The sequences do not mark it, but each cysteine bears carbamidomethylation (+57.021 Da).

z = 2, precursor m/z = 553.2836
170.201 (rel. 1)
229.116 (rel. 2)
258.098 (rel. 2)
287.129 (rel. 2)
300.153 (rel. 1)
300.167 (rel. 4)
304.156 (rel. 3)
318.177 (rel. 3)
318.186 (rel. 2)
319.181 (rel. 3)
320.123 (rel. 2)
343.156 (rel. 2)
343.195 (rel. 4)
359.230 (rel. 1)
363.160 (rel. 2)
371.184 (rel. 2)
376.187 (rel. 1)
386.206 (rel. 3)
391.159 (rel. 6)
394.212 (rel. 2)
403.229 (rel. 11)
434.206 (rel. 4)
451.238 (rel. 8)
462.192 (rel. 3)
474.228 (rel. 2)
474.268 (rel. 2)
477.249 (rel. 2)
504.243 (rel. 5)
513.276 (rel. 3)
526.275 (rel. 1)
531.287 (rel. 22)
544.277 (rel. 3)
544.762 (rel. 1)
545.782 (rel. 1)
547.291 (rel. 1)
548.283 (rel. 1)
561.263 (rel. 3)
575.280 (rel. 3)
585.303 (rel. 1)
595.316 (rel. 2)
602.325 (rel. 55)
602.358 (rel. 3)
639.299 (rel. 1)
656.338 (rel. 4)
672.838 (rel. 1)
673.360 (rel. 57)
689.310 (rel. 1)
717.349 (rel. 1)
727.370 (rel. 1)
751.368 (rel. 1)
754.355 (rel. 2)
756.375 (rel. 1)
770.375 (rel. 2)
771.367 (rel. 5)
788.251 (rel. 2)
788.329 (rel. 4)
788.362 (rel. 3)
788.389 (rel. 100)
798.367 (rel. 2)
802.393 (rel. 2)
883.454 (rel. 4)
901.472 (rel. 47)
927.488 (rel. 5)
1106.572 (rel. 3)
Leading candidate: GFIDAAQVER
ID confidence: confident, 99%
Modified residues: none; Calculated mass: 1104.5564 Da; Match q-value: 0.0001; Protein's organism: Caulobacter vibrioides; Residues the ladder does not order: G1-F2, E9-R10
Fragment annotation:
mz,ion
304.156,y2
403.229,y3
531.287,y4
602.325,y5
673.360,y6
788.389,y7
901.472,y8
451.238,y8++
318.177,b3
504.243,b5
575.280,b6
386.206,y3-NH3
513.276,y4-H2O
585.303,y5-NH3
656.338,y6-NH3
770.375,y7-H2O
771.367,y7-NH3
883.454,y8-H2O
300.167,b3-H2O
544.277,precursor-H2O++
229.116,internal ID
300.153,internal IDA
376.187,internal FID

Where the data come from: The material is from Caulobacter vibrioides NA1000. Recorded for this sample: strain: NA1000; medium: PYE. The digesting enzyme was trypsin. For these measurements the instrument was timsTOF Pro.